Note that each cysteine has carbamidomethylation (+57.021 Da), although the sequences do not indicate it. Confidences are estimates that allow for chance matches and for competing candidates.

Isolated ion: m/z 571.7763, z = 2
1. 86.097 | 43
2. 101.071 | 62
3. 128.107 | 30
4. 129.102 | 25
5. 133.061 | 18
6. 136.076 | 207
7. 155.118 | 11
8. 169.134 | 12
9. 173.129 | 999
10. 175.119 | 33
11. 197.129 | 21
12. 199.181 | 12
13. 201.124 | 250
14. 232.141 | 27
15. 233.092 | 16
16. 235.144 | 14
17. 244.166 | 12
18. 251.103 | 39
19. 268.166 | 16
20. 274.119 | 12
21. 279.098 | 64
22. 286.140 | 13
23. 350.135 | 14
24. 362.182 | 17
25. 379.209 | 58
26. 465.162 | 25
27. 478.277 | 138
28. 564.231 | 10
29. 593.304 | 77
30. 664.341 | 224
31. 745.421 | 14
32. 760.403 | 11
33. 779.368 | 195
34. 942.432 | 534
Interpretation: TVYDADVFGR
Reliability: 99%
Other possibilities: none found
PTMs: none
Precursor mass error: -2.0 ppm
Protein: Slr1273 protein (slr1273, P74185)
Taxon: Synechocystis sp.
Residues whose order the peaks leave open: T1-V2
Fragment ions: 173.129 a2, 942.432 y8, 201.124 b2, 664.341 y6, 136.076 imm. Y, 779.368 y7, 478.277 y4, 593.304 y5, 279.098 YD internal, 379.209 y3, 251.103 YD-CO internal, 175.119 y1, 232.141 y2, 465.162 YDAD internal, 362.182 y3-NH3, 350.135 YDA internal, 286.140 ADV internal

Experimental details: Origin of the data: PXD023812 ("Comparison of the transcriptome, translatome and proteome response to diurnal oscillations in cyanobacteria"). Sample from Synechocystis sp. PCC 6803 substr. GT-I. The digesting enzyme was trypsin. For these measurements the instrument was Q Exactive HF and fragmentation was done by HCD.